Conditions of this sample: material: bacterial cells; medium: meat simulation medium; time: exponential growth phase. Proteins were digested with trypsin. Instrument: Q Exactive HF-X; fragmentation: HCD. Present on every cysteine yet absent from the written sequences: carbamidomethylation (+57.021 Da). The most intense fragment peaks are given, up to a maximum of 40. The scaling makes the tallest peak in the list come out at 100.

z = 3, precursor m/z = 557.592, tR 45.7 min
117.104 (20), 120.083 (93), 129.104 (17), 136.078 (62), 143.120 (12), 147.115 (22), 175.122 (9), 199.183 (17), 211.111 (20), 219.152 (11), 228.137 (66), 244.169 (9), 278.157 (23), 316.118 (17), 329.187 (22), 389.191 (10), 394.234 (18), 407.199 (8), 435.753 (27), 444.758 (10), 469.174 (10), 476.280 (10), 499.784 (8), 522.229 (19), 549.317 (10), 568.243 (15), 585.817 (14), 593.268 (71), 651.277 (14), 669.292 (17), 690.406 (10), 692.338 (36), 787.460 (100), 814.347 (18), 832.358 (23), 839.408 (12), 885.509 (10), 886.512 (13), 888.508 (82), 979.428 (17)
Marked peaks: 147.12: y1+ | 278.16: y2+ | 407.20: y3+ | 522.23: y4+ | 593.27: y5+ | 692.34: y6+ | 839.41: y7+ | 469.17: b4+ | 568.24: b5+ | 669.29: b6+ | 832.36: b7+ | 979.43: b8+ | 129.10: y1-H2O+ | 389.19: y3-H2O+ | 651.28: b6-H2O+ | 814.35: b7-H2O+ | 316.12: internal-ADE | 120.08: imm. F | 136.08: imm. Y
Call: TDDHVTYFVADEMK
Probability: 99%
Molecular formula: C73H107N17O26S | Theoretical neutral mass: 1669.7294 Da | Intensity explained: 50% | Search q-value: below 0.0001 | Protein match: ABC transporter permease (CKN69_11395, A0A2R8A0Z6) | Protein positions: 349-362 | Species: Carnobacterium divergens | Precursor neutral mass: 1669.754 Da